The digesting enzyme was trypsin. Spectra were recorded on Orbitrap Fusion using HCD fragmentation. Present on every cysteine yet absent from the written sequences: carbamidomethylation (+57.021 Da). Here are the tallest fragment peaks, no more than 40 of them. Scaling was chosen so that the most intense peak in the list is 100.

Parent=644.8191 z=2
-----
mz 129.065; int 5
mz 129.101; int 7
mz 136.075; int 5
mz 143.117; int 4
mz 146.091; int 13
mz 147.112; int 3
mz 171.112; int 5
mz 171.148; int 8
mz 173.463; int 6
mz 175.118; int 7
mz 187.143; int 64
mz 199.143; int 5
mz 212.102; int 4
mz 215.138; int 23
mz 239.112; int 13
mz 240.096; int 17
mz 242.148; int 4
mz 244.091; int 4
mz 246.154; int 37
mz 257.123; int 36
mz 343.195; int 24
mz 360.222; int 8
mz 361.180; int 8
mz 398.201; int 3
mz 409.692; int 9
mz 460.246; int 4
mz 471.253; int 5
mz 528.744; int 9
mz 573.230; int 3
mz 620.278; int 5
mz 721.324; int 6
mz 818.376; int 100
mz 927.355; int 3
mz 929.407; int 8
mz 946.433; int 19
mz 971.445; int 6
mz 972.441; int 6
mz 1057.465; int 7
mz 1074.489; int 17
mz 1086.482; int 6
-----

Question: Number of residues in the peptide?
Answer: It contains 11 residues.

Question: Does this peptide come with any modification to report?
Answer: Nope.

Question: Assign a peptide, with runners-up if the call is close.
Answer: {"TIQQPTCVDAR": "99%"}

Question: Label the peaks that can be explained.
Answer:
y1: 175.118
y2: 246.154
y3: 361.180
y4: 460.246
y5: 620.278
y6: 721.324
y7: 818.376
y7²⁺: 409.692
y8: 946.433
y9: 1074.489
b2: 215.138
b3: 343.195
b4: 471.253
y8-NH3: 929.407
y9-NH3: 1057.465
y9-H2O²⁺: 528.744
a2: 187.143
internal IQ: 242.148
internal QQ: 257.123
internal PTCVD: 573.230

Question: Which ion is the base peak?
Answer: The peak at m/z 818.376 is assigned to y7, which represents the last 7 residues (PTCVDAR), charge 1+.